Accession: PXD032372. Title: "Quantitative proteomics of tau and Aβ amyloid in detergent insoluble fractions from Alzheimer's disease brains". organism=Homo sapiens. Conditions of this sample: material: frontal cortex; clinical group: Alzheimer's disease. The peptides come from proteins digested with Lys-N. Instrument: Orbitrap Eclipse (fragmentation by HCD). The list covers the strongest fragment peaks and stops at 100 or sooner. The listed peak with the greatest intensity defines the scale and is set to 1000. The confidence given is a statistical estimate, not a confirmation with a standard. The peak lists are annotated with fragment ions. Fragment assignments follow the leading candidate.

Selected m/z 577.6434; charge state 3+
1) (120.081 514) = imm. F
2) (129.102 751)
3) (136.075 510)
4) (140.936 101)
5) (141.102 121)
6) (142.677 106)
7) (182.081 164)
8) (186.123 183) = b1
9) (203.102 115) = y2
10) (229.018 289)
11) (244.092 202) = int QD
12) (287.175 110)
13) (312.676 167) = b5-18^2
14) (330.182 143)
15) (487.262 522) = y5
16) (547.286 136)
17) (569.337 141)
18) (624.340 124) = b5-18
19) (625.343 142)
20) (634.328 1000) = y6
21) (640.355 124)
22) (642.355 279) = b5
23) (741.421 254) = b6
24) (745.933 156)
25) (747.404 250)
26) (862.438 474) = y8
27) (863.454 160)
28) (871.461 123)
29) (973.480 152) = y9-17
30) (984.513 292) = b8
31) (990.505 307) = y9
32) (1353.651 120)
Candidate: [+57.0215]-KVQQTVQDLFGRAPS
Confidence: 0.45
Next best: K[+57.0215]VQQTVQDLFGRAPS 0.30
Too few site-determining ions to place the modification firmly.
Measured neutral mass: 1729.908 Da